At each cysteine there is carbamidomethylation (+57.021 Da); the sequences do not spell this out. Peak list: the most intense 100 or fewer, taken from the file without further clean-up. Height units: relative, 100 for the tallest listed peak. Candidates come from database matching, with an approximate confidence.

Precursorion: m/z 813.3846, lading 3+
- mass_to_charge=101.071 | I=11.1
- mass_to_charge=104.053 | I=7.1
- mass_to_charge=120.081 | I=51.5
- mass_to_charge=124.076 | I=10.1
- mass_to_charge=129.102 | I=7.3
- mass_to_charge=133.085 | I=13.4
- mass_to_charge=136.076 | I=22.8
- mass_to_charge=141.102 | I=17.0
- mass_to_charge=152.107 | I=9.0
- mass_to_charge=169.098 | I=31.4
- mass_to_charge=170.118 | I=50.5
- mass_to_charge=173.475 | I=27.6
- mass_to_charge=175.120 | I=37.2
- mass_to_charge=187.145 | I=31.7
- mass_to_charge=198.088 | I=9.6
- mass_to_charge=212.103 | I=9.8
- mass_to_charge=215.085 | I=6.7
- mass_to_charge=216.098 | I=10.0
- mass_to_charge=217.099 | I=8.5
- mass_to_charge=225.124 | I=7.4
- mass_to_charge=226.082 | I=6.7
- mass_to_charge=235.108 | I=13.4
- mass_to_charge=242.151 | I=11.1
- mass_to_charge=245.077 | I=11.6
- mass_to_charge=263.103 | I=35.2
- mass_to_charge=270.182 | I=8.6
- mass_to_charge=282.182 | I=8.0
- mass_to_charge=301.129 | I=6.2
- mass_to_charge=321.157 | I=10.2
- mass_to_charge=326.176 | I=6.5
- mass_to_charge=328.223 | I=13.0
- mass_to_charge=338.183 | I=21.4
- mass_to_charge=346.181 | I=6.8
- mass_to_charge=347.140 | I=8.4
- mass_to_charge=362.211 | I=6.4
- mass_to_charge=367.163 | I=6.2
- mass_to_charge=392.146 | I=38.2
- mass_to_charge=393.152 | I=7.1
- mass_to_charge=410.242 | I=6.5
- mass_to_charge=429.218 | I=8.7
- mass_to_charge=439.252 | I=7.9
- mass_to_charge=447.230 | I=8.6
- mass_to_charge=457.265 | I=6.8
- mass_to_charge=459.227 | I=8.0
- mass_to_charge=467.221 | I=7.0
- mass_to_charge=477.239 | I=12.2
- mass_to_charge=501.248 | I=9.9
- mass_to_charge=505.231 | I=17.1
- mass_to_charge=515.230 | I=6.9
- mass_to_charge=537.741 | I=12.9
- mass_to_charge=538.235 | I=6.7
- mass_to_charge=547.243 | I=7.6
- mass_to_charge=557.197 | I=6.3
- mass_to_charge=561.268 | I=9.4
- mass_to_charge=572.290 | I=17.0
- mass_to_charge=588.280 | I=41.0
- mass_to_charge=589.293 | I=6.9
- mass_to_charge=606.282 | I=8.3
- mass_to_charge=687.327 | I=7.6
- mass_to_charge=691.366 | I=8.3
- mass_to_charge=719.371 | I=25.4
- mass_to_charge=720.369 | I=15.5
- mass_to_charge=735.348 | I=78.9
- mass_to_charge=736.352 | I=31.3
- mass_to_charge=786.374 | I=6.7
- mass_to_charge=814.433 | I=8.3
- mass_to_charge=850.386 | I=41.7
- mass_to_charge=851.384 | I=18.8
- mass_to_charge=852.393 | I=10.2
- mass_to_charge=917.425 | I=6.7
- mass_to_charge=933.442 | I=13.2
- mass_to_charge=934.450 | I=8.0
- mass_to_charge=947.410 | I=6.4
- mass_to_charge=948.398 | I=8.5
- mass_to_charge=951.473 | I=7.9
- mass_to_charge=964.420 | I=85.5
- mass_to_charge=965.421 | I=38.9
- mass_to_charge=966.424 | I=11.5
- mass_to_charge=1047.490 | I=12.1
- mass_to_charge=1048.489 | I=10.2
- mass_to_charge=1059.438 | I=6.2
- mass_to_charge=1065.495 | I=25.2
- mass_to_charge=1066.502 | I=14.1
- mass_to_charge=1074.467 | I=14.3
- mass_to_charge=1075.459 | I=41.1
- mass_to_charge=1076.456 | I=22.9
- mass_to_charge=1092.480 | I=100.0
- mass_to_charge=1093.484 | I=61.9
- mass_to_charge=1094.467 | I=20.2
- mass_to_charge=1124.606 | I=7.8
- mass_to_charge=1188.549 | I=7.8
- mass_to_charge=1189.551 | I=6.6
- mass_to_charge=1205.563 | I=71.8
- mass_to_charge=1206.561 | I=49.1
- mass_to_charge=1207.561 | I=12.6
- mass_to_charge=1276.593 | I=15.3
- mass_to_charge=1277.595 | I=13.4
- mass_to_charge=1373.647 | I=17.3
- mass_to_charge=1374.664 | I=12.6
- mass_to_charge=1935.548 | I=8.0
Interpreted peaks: 175.120 y1 +R; 338.183 y2 +Y; 501.248 y3 +Y; 588.280 y4 +S; 735.348 y5 +F; 964.420 y7 +ND; 1092.480 y8 +Q; 1205.563 y9 +I; 1276.593 y10 +A; 1373.647 y11 +P; 687.327 y11(2+); 263.103 b2 +FD; 392.146 b3 +E; 505.231 b4 +L; 719.371 b5 +K[hydroxyisobutyryl]; 1065.495 b8 +MTN; 321.157 y2-NH3; 1074.467 y8-H2O; 1075.459 y8-NH3; 537.741 y8-H2O(2+); 538.235 y8-NH3(2+); 1188.549 y9-NH3; 933.442 b7-H2O; 467.221 b7-H2O(2+); 1047.490 b8-H2O; 786.374 b13-NH3(2+); 917.425 b15-NH3(2+); 235.108 a2; 477.239 a4; 691.366 a5; 141.102 internal PA-CO; 169.098 internal PA; 198.088 internal TN-H2O; 212.103 internal NP; 216.098 internal TN; 242.151 internal IQ; 245.077 internal DE; 282.182 internal PAI; 328.223 internal LK[hydroxyisobutyryl]; 346.181 internal K[hydroxyisobutyryl]M; 347.140 internal MTN; 410.242 internal PAIQ; 429.218 internal K[hydroxyisobutyryl]MT-H2O; 447.230 internal K[hydroxyisobutyryl]MT; 457.265 internal ELK[hydroxyisobutyryl]; 561.268 internal K[hydroxyisobutyryl]MTN; 101.071 Imm-Q; 104.053 Imm-M; 120.081 Imm-F; 136.076 Imm-Y; 393.152 b3 M+1; 720.369 b5 M+1; 736.352 y5 M+1; 934.450 b7-H2O M+1; 965.421 y7 M+1; 966.424 y7 M+2; 1048.489 b8-H2O M+1; 1066.502 b8 M+1; 1076.456 y8-NH3 M+1; 1093.484 y8 M+1; 1189.551 y9-NH3 M+1; 1206.561 y9 M+1; 1207.561 y9 M+2; 1277.595 y10 M+1
Potential peptides:
1) FDELK[hydroxyisobutyryl]MTNPAIQNDFSYYR | probable
Modified residues: hydroxyisobutyrylation on K5
Elemental formula: C110H160N26O35S
Monoisotopic mass: 2437.1260 Da
Intensity explained: 76%
Bonds covered: 14 of 18
Protein's organism: Mus musculus

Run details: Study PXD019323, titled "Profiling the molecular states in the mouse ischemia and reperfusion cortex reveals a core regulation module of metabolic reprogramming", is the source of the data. The sample was sourced from Mus musculus. Proteins were subjected to digestion with trypsin. The instrument was Q Exactive Plus, and the fragmentation method was HCD.